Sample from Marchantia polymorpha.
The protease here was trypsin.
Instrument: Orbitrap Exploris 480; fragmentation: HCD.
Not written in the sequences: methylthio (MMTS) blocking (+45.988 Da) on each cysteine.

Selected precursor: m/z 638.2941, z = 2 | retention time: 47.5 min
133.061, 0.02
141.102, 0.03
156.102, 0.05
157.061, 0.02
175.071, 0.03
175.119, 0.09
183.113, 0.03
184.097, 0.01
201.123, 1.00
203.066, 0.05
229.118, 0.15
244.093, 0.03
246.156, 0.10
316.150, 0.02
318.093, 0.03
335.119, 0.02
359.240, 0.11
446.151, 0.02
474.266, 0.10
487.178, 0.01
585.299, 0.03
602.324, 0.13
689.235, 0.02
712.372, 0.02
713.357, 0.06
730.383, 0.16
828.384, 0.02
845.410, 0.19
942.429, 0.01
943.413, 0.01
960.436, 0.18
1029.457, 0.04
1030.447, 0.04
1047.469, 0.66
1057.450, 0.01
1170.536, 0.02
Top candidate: DISDDQQDIAR
Certainty: secure
Modifications: none
Molecular formula: C50H82N16O23
Monoisotopic mass: 1274.5739 Da
Precursor mass error: -0.2 ppm
Explained intensity: 92%
Backbone bonds with an ion: 9 of 10
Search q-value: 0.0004
Measured neutral mass: 1274.574 Da
Peptide ends: one end was not made by the enzyme
Residues the ladder does not order: D1-I2
Annotated peaks:
mz,ion
201.123,a2
1047.469,y9
845.410,y7
960.436,y8
730.383,y6
229.118,b2
602.324,y5
359.240,y3
246.156,y2
474.266,y4
175.119,y1
713.357,y6-NH3
203.066,int. SD
1029.457,y9-H2O
318.093,int. SDD
244.093,int. DQ
175.071,int. SD-CO
585.299,y5-NH3
828.384,y7-NH3
316.150,b3
712.372,y6-H2O
446.151,int. SDDQ
487.178,int. DDQQ
943.413,y8-NH3
942.429,y8-H2O